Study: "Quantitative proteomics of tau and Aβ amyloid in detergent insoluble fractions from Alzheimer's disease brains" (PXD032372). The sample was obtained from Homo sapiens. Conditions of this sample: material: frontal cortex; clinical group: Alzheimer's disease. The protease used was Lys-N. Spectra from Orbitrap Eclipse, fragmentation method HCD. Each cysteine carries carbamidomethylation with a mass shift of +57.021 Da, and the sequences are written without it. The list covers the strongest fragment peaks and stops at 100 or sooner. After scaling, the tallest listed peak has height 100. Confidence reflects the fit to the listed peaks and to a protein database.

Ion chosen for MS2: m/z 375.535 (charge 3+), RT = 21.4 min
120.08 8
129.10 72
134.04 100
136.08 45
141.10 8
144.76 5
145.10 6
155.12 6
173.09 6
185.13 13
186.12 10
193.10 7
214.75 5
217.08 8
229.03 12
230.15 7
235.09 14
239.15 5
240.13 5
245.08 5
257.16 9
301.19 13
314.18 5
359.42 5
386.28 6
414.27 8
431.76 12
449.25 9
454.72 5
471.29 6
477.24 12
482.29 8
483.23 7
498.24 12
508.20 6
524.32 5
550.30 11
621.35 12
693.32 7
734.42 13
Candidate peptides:
* KTAIGKAGYTD | 0.99
Modified residues: none; Matched intensity: 52%; Bond coverage: 6 of 10; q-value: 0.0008; Protein match: Alpha-enolase (ENO1, P06733); Species: Homo sapiens; Order not shown by the fragments: K1-T2, K6-Y9
Labelled peaks: 134.04 -> y1, 136.08 -> Imm-Y, 235.09 -> y2, 185.13 -> internal AI, 301.19 -> b3, 186.12 -> internal GK, 257.16 -> internal GKA, 217.08 -> y2-H2O, 414.27 -> b4, 230.15 -> b2, 693.32 -> y7-H2O, 471.29 -> b5, 173.09 -> internal TA, 386.28 -> a4, 145.10 -> internal TA-CO, 508.20 -> y5-H2O, 314.18 -> internal GKAG